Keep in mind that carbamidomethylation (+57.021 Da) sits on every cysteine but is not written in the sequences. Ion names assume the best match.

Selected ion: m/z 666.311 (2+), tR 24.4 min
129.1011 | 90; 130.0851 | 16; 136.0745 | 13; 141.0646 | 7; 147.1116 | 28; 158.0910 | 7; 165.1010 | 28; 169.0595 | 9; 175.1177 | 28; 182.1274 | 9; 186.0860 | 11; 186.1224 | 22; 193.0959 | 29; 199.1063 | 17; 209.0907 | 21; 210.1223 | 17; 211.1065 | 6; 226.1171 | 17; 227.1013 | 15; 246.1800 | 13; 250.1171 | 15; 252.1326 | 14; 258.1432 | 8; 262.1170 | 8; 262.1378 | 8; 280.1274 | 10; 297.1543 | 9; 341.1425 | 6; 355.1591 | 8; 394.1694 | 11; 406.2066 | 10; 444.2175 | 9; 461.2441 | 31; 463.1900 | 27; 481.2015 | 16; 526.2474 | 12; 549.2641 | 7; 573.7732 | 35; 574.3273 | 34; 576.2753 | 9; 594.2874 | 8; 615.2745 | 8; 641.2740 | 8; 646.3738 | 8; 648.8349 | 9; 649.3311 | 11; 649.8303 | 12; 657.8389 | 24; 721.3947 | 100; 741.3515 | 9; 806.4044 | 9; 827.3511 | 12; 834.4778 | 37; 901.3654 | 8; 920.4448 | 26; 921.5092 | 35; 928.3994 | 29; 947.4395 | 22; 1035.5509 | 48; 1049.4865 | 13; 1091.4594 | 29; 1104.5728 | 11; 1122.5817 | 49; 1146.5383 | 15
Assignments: 129.1011 = y(1)-H2O; 130.0851 = y(1)-NH3; 147.1116 = y(1); 158.0910 = a(2); 169.0595 = b(2)-NH3; 186.0860 = b(2); 246.1800 = y(2); 394.1694 = b(4)-H2O; 573.7732 = y(10)^2+; 646.3738 = y(6); 806.4044 = y(7); 920.4448 = y(8); 1049.4865 = y(9); 1146.5383 = y(10)
Interpretation: ANPENCTDAIVK, probability 99%
Modifications: only the fixed ones
Elemental formula: C54H90N16O21S
Calculated monoisotopic mass: 1330.6187 Da
Explained intensity: 24%
Taxon: Flavobacterium johnsoniae
Measured neutral mass: 1330.607 Da
Residues whose order the peaks leave open: A1-N2, T7-I10

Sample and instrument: Biological source: Flavobacterium johnsoniae UW101. Sample conditions: strain: UW101; material: soluble fraction; extract: SDS-PAGE gel bands, trypsin digest. Cleaved with trypsin. Instrument of acquisition: Orbitrap Fusion Lumos.